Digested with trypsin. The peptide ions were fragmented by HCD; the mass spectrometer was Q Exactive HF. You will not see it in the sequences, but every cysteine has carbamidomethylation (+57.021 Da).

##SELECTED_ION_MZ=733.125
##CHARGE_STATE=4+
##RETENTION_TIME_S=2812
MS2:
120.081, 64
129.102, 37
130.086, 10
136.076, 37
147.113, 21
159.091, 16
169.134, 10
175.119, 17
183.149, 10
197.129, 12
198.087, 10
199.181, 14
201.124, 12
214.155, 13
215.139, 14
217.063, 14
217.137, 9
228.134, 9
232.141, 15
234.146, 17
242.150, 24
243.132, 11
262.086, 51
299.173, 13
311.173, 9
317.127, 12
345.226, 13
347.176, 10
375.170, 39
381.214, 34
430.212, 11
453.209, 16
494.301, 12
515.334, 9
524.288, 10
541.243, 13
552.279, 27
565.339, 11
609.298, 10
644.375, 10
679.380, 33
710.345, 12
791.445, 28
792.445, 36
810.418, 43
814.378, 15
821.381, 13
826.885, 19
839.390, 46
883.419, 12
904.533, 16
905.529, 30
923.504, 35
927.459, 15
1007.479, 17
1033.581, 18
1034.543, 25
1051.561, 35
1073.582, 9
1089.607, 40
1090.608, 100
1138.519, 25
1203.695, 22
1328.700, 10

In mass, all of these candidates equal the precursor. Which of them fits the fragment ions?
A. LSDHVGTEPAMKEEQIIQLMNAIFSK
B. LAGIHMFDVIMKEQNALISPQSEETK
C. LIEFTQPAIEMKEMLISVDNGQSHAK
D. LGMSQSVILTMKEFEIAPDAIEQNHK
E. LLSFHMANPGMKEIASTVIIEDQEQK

Answer: A
Matched b and y ions by option: 19 for A, 3 for B, 1 for C, 1 for D and 1 for E.

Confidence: 99%
Peak annotations: imm(F) 120.081, y1-H2O 129.102, y1-NH3 130.086, y1 147.113, b2 201.124, internal-QI-CO 214.155, y2 234.146, internal-QI 242.150, internal-NAI 299.173, internal-MNA 317.127, y3 381.214, internal-LMNA 430.212, b4 453.209, y4 494.301, b5 552.279, y5 565.339, b6 609.298, y6 679.380, b7 710.345, y7 810.418, b8-H2O 821.381, b15²⁺ 826.885, b8 839.390, b16²⁺ 883.419, y8 923.504, b10 1007.479, y9-NH3 1034.543, y9 1051.561, b11 1138.519
Likely co-fragmented peptide: M[+15.9949]NIGQIFEAVLGR [z=2] - y1 175.119, y2 232.141, b2 262.086, y3 345.226, b3 375.170, y5 515.334, y6 644.375, y7 791.445, y10 1089.607